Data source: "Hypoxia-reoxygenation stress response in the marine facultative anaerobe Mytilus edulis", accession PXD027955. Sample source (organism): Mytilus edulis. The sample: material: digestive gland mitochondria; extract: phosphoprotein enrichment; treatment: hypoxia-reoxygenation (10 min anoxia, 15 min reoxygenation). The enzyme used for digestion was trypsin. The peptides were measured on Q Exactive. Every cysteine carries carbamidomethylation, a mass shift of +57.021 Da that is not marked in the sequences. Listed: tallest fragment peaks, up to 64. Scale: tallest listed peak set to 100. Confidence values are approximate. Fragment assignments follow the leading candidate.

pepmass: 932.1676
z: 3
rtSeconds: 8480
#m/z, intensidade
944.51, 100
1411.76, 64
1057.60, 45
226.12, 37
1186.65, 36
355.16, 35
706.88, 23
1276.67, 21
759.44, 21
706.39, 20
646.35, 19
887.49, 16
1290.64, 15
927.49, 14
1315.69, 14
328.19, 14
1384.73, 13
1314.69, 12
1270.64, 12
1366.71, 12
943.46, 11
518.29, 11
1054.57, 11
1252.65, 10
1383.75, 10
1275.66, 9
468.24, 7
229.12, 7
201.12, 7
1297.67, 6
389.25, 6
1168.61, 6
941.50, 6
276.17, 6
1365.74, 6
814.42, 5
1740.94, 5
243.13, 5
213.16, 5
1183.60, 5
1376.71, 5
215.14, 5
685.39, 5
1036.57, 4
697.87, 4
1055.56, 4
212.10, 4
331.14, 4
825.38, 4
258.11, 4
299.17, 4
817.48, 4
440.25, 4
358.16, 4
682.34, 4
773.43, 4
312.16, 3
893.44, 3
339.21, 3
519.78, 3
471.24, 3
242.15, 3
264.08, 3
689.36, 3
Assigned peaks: 276.17 -> y2; 389.25 -> y3; 518.29 -> y4; 646.35 -> y5; 759.44 -> y6; 887.49 -> y7; 944.51 -> y8; 1057.60 -> y9; 1186.65 -> y10; 1314.69 -> y11; 1411.76 -> y12; 706.39 -> y12++; 1740.94 -> y15; 927.49 -> y16++; 213.16 -> b2; 328.19 -> b3; 941.50 -> b8; 1054.57 -> b9; 1183.60 -> b10; 1270.64 -> b11; 1383.75 -> b12; 1168.61 -> y10-H2O; 1297.67 -> y11-NH3; 697.87 -> y12-NH3++; 1036.57 -> b9-H2O; 1252.65 -> b11-H2O; 1365.74 -> b12-H2O; 1366.71 -> b12-NH3; 201.12 -> int(SL); 215.14 -> int(LT); 226.12 -> int(PQ); 229.12 -> int(LD); 242.15 -> int(QL); 243.13 -> int(LE); 258.11 -> int(QE); 299.17 -> int(IGQ); 355.16 -> int(PQE); 358.16 -> int(DLE); 468.24 -> int(LPQE); 706.88 -> y12++ iso1; 1315.69 -> y11 iso1
Shortlist:
#1 VLDLEENKLESLPQEIGQLQELTR - near certain
PTMs: none
Molecular formula: C121H204N32O43
Calculated monoisotopic mass: 2793.4760 Da
Precursor mass error: +1.8 ppm
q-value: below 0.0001
Observed mass: 2793.481 Da
Order not shown by the fragments: V1-L2, L4-K8, T23-R24